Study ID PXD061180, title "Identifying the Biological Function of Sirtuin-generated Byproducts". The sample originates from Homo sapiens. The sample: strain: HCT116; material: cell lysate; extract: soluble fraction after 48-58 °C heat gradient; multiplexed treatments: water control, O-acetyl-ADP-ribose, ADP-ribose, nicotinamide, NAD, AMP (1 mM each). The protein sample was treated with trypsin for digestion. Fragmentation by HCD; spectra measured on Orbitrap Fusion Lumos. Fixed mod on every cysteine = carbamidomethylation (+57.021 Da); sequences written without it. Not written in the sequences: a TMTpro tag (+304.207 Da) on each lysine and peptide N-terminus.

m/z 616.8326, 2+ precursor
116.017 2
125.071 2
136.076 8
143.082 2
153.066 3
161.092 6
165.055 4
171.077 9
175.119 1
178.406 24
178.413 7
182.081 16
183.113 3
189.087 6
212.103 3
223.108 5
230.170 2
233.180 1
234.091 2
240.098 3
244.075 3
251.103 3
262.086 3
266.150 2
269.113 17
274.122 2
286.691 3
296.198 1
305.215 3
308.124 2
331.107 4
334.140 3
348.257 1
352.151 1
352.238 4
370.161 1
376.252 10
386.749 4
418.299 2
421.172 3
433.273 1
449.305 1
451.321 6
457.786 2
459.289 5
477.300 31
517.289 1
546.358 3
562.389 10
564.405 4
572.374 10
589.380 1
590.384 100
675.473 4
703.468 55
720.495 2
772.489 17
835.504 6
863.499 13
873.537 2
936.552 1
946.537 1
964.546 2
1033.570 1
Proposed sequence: ATILCTSY
Assignment confidence: 99%
Precursor error: +5.1 ppm | Share of listed intensity explained: 73% | Species: Homo sapiens | Measured neutral mass: 1231.651 Da | Order not fixed by the main ion series: none
Fragment assignments:
immonium Y	136.076
internal-TS-28	161.092
internal-TS-18	171.077
y1	182.081
internal-TS	189.087
internal-CT-28	234.091
internal-CT-18	244.075
y2-18	251.103
internal-CT	262.086
y2	269.113
internal-LC	274.122
whole tag	305.215
a1	348.257
y3-18	352.151
y3	370.161
b1	376.252
a2	449.305
b2-18	459.289
b2	477.300
a3	562.389
b3-18	572.374
b3	590.384
a4	675.473
b4	703.468
a5	835.504
b5	863.499
a6	936.552
b6-18	946.537
b6	964.546
b7-18	1033.570